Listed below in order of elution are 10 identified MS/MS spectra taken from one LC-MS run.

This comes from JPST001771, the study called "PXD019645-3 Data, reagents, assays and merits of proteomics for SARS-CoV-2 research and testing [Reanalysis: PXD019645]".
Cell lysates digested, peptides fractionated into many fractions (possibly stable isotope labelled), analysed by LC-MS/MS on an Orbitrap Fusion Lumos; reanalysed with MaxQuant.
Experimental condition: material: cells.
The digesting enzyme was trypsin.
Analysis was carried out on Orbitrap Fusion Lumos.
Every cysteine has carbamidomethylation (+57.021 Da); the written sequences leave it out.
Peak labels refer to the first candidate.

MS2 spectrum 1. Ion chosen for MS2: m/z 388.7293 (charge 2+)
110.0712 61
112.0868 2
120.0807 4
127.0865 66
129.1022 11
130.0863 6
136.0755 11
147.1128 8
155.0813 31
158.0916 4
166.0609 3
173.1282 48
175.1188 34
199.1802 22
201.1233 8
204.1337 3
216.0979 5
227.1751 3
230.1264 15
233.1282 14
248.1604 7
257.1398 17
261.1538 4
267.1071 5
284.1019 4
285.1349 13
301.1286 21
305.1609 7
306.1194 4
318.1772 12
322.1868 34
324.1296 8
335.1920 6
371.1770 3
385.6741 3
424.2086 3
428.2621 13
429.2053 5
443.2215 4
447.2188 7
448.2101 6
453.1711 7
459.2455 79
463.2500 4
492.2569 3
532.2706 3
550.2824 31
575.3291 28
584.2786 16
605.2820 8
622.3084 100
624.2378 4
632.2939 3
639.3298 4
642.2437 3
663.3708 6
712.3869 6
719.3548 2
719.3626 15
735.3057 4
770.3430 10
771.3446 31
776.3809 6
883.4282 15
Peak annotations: 129.1022 is y1-H2O, 130.0863 is y1-NH3, 147.1128 is y1, 199.1802 is a2, 227.1751 is b2, 248.1604 is y2, 335.1920 is y3, 463.2500 is y5, 532.2706 is y6-H2O, 550.2824 is y6, 663.3708 is y7
Matches: {"LLSGASTK": "90%"}
Precursor error: +0.1 ppm
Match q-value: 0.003
Neutral mass: 775.444 Da
Stretches of unproven order: G4-A5

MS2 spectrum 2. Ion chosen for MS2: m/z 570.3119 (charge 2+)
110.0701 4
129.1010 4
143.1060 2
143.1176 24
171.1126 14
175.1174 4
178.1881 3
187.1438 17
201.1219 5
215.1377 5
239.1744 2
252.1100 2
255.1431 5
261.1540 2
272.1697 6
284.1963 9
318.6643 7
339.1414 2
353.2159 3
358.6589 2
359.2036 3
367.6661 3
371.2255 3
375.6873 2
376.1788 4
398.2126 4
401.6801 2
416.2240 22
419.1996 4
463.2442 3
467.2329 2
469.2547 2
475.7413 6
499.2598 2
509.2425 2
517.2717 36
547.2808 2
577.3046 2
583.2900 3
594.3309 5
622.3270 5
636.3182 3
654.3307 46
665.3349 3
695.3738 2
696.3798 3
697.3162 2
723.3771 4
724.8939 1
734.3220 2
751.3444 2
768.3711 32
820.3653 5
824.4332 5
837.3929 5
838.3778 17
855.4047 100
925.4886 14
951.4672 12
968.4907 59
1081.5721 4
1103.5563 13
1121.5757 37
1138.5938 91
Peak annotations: 110.0701 is Imm-H, 129.1010 is y1-H2O, 187.1438 is a2, 215.1377 is b2, 261.1540 is y2, 398.2126 is y3, 463.2442 is y9^2+, 469.2547 is y4, 583.2900 is y5, 696.3798 is y6, 824.4332 is y8, 925.4886 is y9
Matches: {"TLTGALNAHNK": "90%"}
Precursor error: -0.2 ppm
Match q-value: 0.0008
Neutral mass: 1138.609 Da
Stretches of unproven order: T1-L2, G4-A5, N10-K11
Probable co-eluting peptide: GLLSNHTGSPR, charge 2, m/z 569.80; its peaks: 171.1126 is b2, 175.1174 is y1, 272.1697 is y2, 284.1963 is b3, 359.2036 is y3, 371.2255 is b4, 416.2240 is y4, 517.2717 is y5, 622.3270 is b6, 654.3307 is y6, 723.3771 is b7, 768.3711 is y7, 855.4047 is y8, 968.4907 is y9, 1081.5721 is y10

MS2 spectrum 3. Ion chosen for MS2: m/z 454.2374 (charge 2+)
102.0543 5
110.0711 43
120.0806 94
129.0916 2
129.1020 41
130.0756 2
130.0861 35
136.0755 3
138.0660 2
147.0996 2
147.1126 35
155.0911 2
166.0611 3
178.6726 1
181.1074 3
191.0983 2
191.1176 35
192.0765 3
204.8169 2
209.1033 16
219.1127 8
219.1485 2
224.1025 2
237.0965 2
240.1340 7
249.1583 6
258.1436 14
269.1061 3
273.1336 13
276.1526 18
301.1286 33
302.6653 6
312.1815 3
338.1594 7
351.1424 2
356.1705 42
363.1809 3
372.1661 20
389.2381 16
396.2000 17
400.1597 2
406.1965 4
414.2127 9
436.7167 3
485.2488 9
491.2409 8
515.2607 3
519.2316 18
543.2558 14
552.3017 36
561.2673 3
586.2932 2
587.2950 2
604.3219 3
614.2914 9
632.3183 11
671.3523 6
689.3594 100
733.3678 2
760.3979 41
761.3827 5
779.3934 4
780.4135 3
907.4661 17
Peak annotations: 102.0543 is Imm-E, 110.0711 is Imm-H, 120.0806 is Imm-F, 129.1020 is y1-H2O, 130.0861 is y1-NH3, 136.0755 is Imm-Y, 147.1126 is y1, 181.1074 is int. AH-CO, 191.1176 is a2, 209.1033 is int. AH, 219.1127 is b2, 258.1436 is y2-H2O, 273.1336 is int. HY-CO, 276.1526 is y2, 301.1286 is int. HY, 338.1594 is b3-H2O, 356.1705 is b3, 372.1661 is int. AHY, 389.2381 is y3, 406.1965 is int. YLE, 414.2127 is int. HYL, 485.2488 is int. AHYL, 491.2409 is a4, 519.2316 is b4, 543.2558 is int. HYLE, 552.3017 is y4, 604.3219 is a5, 632.3183 is b5, 671.3523 is y5-H2O, 689.3594 is y5, 760.3979 is y6, 907.4661 is prec
Matches: {"FAHYLEK": "99%"}
Precursor error: +0.3 ppm
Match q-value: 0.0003
Neutral mass: 906.460 Da
Stretches of unproven order: none

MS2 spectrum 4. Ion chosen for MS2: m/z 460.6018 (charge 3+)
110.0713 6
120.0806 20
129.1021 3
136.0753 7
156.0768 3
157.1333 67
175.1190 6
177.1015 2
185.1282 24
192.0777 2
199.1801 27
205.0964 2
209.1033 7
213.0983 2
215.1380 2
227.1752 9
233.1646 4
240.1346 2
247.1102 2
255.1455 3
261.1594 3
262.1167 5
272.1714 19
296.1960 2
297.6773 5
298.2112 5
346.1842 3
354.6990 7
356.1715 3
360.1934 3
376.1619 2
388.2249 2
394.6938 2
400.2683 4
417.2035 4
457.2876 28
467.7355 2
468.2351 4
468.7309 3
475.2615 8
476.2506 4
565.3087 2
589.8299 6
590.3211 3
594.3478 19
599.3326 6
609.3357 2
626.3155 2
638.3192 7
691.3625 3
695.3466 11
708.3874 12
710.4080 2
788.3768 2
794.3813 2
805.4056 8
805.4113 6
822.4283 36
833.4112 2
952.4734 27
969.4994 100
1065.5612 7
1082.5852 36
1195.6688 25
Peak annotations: 110.0713 is Imm-H, 120.0806 is Imm-F, 157.1333 is a2, 175.1190 is y1, 185.1282 is b2, 199.1801 is int. IL-CO, 227.1752 is int. IL, 233.1646 is int. IF-CO, 255.1455 is y2-NH3, 261.1594 is int. IF, 262.1167 is int. FN, 272.1714 is y2, 297.6773 is y5^2+, 298.2112 is b3, 346.1842 is y6-NH3^2+, 354.6990 is y6^2+, 376.1619 is int. FNN, 400.2683 is y3, 457.2876 is y4, 589.8299 is y10-NH3^2+, 594.3478 is y5, 691.3625 is y6-NH3, 708.3874 is y6, 805.4056 is y7-NH3, 822.4283 is y7, 952.4734 is y8-NH3, 969.4994 is y8, 1065.5612 is y9-NH3, 1082.5852 is y9, 1195.6688 is y10
Matches: {"AILIFNNHGKPR": "99%"}
Precursor error: +0.2 ppm
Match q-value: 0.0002
Neutral mass: 1378.784 Da
Stretches of unproven order: A1-I2

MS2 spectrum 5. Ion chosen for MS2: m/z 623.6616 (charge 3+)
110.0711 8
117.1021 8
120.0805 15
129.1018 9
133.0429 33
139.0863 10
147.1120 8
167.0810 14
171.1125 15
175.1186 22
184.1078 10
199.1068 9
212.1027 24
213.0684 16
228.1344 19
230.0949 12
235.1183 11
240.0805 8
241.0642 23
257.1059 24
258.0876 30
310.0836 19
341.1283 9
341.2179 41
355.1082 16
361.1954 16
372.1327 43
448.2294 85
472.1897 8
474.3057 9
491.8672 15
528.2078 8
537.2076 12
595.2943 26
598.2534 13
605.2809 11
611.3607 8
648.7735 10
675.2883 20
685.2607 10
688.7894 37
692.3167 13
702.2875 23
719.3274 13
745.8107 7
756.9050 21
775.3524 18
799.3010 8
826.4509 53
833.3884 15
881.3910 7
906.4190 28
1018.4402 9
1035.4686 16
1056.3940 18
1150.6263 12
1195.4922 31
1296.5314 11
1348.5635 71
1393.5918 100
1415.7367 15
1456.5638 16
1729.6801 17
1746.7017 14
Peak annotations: 110.0711 is Imm-H, 175.1186 is y1, 228.1344 is b2, 474.3057 is y4, 611.3607 is y5, 756.9050 is y14^2+, 826.4509 is y8, 833.3884 is b7, 1150.6263 is y11, 1415.7367 is y13
Matches: {"VQEPHQNPLGSAHVSIR": "90%"}
Precursor error: -1.2 ppm
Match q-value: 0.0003
Neutral mass: 1867.963 Da
Stretches of unproven order: V1-Q2, H5-Q6, P8-L9, G10-A12, V14-I16

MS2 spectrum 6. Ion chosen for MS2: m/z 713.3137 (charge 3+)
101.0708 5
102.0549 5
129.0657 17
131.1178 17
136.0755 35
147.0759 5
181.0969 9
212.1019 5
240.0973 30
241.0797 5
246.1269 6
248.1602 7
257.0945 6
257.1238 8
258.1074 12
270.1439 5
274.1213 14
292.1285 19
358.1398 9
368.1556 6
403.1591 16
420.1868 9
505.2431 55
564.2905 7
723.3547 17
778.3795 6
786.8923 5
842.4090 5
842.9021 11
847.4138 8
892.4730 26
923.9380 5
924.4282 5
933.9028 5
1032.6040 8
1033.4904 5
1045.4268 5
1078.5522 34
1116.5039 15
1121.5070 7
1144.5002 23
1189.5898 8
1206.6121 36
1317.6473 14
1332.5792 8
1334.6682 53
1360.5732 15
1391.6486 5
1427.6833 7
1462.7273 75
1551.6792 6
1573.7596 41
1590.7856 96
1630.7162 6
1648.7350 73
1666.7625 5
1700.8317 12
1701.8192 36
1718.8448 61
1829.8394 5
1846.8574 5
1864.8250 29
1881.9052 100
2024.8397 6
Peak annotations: 102.0549 is Imm-E, 136.0755 is Imm-Y, 246.1269 is a2, 248.1602 is y2, 274.1213 is b2, 505.2431 is y4, 1121.5070 is y9, 1391.6486 is y11, 1551.6792 is y12, 1630.7162 is y13-H2O, 1648.7350 is y13, 1864.8250 is y15, 2024.8397 is y16
Matches: {"LCSEPCNRPPCYVPCTK": "99%"}
Precursor error: -1.0 ppm
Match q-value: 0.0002
Neutral mass: 2136.919 Da
Stretches of unproven order: S3-E4, N7-R8, P9-V13, P14-C15, T16-K17

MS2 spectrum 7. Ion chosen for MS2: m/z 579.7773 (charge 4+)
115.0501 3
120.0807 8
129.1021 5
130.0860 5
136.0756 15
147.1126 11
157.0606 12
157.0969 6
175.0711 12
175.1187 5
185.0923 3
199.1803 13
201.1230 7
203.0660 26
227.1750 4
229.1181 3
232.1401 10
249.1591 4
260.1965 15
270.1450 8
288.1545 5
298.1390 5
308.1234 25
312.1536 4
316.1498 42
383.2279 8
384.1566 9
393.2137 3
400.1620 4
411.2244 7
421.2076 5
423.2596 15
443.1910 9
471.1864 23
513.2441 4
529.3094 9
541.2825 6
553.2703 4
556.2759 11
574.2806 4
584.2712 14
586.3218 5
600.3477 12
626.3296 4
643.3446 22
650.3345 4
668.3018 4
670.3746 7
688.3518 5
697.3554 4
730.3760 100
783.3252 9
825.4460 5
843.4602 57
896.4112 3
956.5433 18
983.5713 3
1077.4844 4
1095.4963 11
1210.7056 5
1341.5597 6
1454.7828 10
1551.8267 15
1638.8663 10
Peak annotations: 120.0807 is Imm-F, 175.1187 is y1, 529.3094 is y5, 600.3477 is y6, 650.3345 is b5, 1077.4844 is b9-H2O, 1095.4963 is b9, 1341.5597 is b11
Matches: {"REHINLGCDMDFDIAGPSIR": "90%"}
Precursor error: +0.6 ppm
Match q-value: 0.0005
Neutral mass: 2315.080 Da
Stretches of unproven order: R1-N5, L6-D9, M10-D11, F12-I14, G16-I19

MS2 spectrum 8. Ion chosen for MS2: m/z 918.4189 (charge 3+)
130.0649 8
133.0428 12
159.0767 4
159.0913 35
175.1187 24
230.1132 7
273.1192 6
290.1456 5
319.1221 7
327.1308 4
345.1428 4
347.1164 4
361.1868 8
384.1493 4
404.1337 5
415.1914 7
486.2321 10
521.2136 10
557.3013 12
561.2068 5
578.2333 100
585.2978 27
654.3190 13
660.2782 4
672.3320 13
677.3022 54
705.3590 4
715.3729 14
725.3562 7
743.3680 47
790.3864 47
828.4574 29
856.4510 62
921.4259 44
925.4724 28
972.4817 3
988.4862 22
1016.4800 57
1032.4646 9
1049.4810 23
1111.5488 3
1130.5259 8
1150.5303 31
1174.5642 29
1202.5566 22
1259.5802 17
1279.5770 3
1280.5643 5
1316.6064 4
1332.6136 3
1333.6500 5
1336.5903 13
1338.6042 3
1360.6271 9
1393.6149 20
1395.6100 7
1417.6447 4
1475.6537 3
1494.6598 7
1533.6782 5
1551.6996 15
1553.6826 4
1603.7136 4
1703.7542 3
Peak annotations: 133.0428 is Imm-C(cam), 159.0767 is int. SA, 159.0913 is Imm-W, 175.1187 is y1, 230.1132 is int. TQ, 273.1192 is y2-NH3, 290.1456 is y2, 319.1221 is int. CW-CO, 347.1164 is int. CW, 415.1914 is b3, 486.2321 is b4, 521.2136 is y4, 557.3013 is a5, 561.2068 is y5-NH3, 578.2333 is y5, 585.2978 is b5, 654.3190 is b6-H2O, 660.2782 is y6-NH3, 672.3320 is b6, 677.3022 is y6, 715.3729 is a7, 725.3562 is b7-H2O, 743.3680 is b7, 790.3864 is y7, 828.4574 is a8, 856.4510 is b8, 921.4259 is y8, 988.4862 is a9, 1016.4800 is b9, 1032.4646 is y9-NH3, 1049.4810 is y9, 1150.5303 is y10, 1174.5642 is a10, 1202.5566 is b10, 1259.5802 is b11, 1279.5770 is y11, 1336.5903 is y12, 1360.6271 is b12, 1393.6149 is y13, 1417.6447 is b13, 1494.6598 is y14, 1533.6782 is y15-H2O, 1603.7136 is b15
Matches: {"REEAVSALCWGTGGETQMLVGCADR": "99%"}
Precursor error: -0.7 ppm
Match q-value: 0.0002
Neutral mass: 2752.235 Da
Stretches of unproven order: R1-E3, C22-A23

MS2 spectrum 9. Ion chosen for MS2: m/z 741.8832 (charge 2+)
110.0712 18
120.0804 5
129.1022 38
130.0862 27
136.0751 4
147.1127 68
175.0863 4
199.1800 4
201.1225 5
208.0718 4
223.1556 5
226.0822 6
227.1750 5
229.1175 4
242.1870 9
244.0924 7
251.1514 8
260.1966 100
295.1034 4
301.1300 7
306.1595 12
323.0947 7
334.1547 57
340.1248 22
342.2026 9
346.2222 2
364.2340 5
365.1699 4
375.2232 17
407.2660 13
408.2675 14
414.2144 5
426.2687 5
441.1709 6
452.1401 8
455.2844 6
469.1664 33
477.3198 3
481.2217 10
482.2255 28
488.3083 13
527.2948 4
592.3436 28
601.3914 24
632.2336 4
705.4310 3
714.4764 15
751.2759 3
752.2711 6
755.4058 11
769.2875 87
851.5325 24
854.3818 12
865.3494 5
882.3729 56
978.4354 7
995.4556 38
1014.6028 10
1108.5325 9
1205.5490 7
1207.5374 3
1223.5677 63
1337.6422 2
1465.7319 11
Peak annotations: 110.0712 is Imm-H, 129.1022 is y1-H2O, 130.0862 is y1-NH3, 136.0751 is Imm-Y, 147.1127 is y1, 199.1800 is int. IL-CO, 201.1225 is int. LD-CO, 208.0718 is b2-H2O, 223.1556 is int. HI-CO, 226.0822 is b2, 227.1750 is int. IL, 229.1175 is int. LD, 242.1870 is y2-H2O, 244.0924 is int. NE, 251.1514 is int. HI, 260.1966 is y2, 301.1300 is int. YH, 323.0947 is b3-NH3, 340.1248 is b3, 342.2026 is int. LLD, 364.2340 is int. HIL, 375.2232 is y3, 414.2144 is int. YHI, 426.2687 is y7^2+, 441.1709 is a4, 452.1401 is b4-NH3, 455.2844 is int. ILLD, 469.1664 is b4, 477.3198 is int. HILL, 488.3083 is y4, 527.2948 is int. YHIL, 601.3914 is y5, 632.2336 is b5, 714.4764 is y6, 751.2759 is b6-H2O, 769.2875 is b6, 851.5325 is y7, 854.3818 is a7, 865.3494 is b7-NH3, 882.3729 is b7, 978.4354 is b8-NH3, 995.4556 is b8, 1014.6028 is y8, 1108.5325 is b9, 1205.5490 is b10-H2O, 1223.5677 is b10
Matches: {"[-17.0265]-QNNEYHILLDIK": "99%"}
Precursor error: +0.3 ppm
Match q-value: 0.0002
Neutral mass: 1481.752 Da
Stretches of unproven order: Q1-N2

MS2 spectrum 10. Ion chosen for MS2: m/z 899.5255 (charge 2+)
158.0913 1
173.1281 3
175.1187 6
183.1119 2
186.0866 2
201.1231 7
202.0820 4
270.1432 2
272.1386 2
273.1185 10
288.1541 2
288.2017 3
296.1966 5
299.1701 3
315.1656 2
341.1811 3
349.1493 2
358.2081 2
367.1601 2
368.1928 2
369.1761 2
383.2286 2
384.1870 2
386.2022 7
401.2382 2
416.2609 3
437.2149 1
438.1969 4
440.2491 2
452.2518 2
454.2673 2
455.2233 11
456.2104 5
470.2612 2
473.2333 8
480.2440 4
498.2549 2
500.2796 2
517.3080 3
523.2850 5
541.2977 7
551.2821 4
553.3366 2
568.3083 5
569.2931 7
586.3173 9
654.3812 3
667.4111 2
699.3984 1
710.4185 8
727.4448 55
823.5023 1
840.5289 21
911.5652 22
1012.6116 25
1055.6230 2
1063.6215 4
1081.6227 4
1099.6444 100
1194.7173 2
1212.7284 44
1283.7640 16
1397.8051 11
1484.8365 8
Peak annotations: 158.0913 is y1-NH3, 173.1281 is a2, 175.1187 is y1, 183.1119 is b2-H2O, 186.0866 is int. NA, 201.1231 is b2, 202.0820 is int. SN, 270.1432 is int. SLS-H2O, 273.1185 is int. SNA, 288.1541 is int. SLS, 288.2017 is y2, 296.1966 is b3-H2O, 299.1701 is int. NAI, 315.1656 is int. LSN, 383.2286 is b4-H2O, 386.2022 is int. LSNA, 401.2382 is b4, 416.2609 is y3, 440.2491 is int. PLTQ, 498.2549 is b5-NH3, 500.2796 is y4-NH3, 517.3080 is y4, 553.3366 is int. PLTQL, 568.3083 is b6-H2O, 569.2931 is b6-NH3, 586.3173 is b6, 699.3984 is b7, 710.4185 is y6-NH3, 727.4448 is y6, 823.5023 is y7-NH3, 840.5289 is y7, 911.5652 is y8, 1012.6116 is y9, 1099.6444 is y10, 1194.7173 is y11-H2O, 1212.7284 is y11, 1283.7640 is y12, 1397.8051 is y13, 1484.8365 is y14
Matches: {"LSLSNAISTALPLTQLR": "99%"}
Precursor error: +0.2 ppm
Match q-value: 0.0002
Neutral mass: 1797.036 Da
Stretches of unproven order: L1-S2, P12-L13